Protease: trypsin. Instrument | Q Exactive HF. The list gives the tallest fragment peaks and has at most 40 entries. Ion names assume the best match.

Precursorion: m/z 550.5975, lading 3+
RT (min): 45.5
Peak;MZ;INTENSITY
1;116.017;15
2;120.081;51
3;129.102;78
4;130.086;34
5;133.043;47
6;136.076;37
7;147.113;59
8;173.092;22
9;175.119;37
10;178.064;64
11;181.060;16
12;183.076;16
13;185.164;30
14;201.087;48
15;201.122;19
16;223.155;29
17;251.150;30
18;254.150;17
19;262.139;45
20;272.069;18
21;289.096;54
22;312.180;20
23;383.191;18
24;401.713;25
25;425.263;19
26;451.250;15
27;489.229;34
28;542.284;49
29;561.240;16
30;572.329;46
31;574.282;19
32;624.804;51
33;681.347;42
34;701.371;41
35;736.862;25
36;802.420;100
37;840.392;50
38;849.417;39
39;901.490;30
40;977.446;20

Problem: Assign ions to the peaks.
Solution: y1 +K (147.11) | y2 +D (262.14) | y7 (840.39) | y8 +H (977.45) | y8^2 (489.23) | y10^2 +GL (574.28) | y11^2 +T (624.80) | y12^2 +I (681.35) | b2 +C[Carbamidomethyl]Q (289.10) | y1-18 (129.10) | y1-17 (130.09) | y13-17^2 (736.86) | b2-17 (272.07) | a1 (133.04) | LH-28 internal (223.16) | LH internal (251.15) | Imm-F (120.08)

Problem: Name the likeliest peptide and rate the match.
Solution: C[Carbamidomethyl]QITGLHGC[Carbamidomethyl]TFIDK
Posterior probability: 99%
Probable second peptide in the scan: EAVTEFLHR [z=2] - y1 (175.12) | b2 (201.09) | y2 (312.18) | y3 (425.26) | y4 (572.33) | y5 (701.37) | y6 (802.42) | y7 (901.49)